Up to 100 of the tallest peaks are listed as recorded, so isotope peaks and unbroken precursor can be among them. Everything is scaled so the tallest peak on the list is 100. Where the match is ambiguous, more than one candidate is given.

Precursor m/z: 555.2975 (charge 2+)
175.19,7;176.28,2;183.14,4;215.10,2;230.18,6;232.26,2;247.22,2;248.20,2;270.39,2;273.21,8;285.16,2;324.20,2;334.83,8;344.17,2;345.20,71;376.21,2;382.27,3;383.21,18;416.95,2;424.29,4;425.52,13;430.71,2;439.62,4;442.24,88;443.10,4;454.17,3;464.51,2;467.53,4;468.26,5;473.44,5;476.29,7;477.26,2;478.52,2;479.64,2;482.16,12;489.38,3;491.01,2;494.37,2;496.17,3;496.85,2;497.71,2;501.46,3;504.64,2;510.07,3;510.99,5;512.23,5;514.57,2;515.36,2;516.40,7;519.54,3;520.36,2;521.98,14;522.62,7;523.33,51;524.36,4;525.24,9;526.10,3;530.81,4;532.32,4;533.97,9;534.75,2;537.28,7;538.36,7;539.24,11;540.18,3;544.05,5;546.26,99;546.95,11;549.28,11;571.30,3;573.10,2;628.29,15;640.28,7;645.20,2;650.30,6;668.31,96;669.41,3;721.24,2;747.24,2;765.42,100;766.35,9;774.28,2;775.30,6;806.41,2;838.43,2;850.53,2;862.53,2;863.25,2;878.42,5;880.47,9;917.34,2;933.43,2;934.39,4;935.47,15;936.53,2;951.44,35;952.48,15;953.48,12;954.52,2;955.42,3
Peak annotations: 175.19 = y1, 345.20 = y3 or b1, 383.21 = y7^2+ or b5^2+, 424.29 = y4-18, 442.24 = y4, 443.10 = y4 isotope, 454.17 = a2, 482.16 = b2, 539.24 = b3, 540.18 = b3 isotope, 546.26 = prec-18^2+, 571.30 = y5, 628.29 = y6, 640.28 = a4, 650.30 = b4-18, 668.31 = b4, 669.41 = b4 isotope, 765.42 = y7, 766.35 = y7 isotope, 878.42 = b6, 935.47 = b7, 936.53 = b7 isotope
Proposed peptides: {"(tmt)-DHGEPIGR": "almost certain"}
Elemental formula: C44[13C]4H77N14[15N]O15
Calculated monoisotopic mass: 1108.5828 Da
Precursor mass error: -2.1 ppm
Specificity: one end was not made by the enzyme

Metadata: The sample is from Rattus norvegicus. The sample: strain: Han Wistar (RjHan:WI); time: 12 weeks on diet; diet: CDAA and CSAA animals mixed in one TMT plex. The sample was digested using trypsin. Fragmentation: CID; instrument: Orbitrap Fusion Lumos. Fragments were measured at unit resolution, so match them within 0.5 m/z.